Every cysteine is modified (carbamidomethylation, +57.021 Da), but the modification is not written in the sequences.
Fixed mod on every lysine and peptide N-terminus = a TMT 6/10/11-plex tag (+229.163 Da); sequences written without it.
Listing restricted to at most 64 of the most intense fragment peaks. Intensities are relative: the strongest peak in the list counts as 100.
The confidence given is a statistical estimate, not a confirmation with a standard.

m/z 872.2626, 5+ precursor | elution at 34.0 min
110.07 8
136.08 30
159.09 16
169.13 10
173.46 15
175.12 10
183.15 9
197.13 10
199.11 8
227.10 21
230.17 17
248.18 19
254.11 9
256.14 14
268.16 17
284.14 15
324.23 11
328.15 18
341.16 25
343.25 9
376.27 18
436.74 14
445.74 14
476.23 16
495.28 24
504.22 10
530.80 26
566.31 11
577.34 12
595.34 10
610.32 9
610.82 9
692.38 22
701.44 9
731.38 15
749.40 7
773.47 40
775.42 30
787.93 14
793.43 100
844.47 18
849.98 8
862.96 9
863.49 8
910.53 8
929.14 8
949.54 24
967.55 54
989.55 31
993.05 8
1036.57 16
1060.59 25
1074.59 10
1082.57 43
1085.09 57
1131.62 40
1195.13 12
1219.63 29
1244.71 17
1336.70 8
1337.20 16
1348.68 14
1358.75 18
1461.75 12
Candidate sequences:
- LEGYTPVAALNPETPWGYPSSPILILEHN(deam)GHPVAFLAR (secure, 99%)
Modifications: deamidation on N29 | Chemical formula: C201[13C]4H307N48[15N]O56 | Precursor mass error: -0.5 ppm | Bonds covered: 25 of 37 | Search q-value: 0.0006 | Taxon: Chaetomium thermophilum | Observed mass: 4356.277 Da
Marked peaks: 110.07: immonium H; 136.08: immonium Y; 159.09: immonium W; 169.13: internal PV-CO; 175.12: y1; 197.13: internal PV; 199.11: internal TP; 227.10: internal PE; 230.17: intact tag; 256.14: internal PW-CO; 268.16: internal PVA; 284.14: internal PW; 324.23: internal PIL; 328.15: internal PET; 341.16: internal PWG; 343.25: b1; 504.22: internal PWGY; 577.34: y5; 595.34: internal PSSPIL; 610.32: y11++; 610.82: y11++ 13C; 692.38: b4; 731.38: y13++; 773.47: y7; 775.42: b5-H2O; 787.93: y14++; 793.43: b5; 844.47: y15++; 910.53: y8; 949.54: y17++; 967.55: y9; 989.55: b7; 993.05: y18++; 1036.57: y19++; 1060.59: b8; 1082.57: y10; 1085.09: y20++; 1131.62: b9; 1195.13: y22++; 1219.63: y11; 1244.71: b10; 1336.70: y24++; 1337.20: y24++ 13C; 1348.68: y12; 1358.75: b11; 1461.75: y13

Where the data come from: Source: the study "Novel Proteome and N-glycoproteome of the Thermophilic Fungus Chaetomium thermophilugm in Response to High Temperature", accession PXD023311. Source organism: Thermochaetoides thermophila. Sample conditions: strain: CGMCC 3.17990; material: mycelium; medium: CCM medium; time: 3 days growth; temperature: 30, 50 and 55 °C mixed in one TMT set; fraction: 13. Enzyme: trypsin. Precursors were fragmented using HCD; instrument: Q Exactive Plus.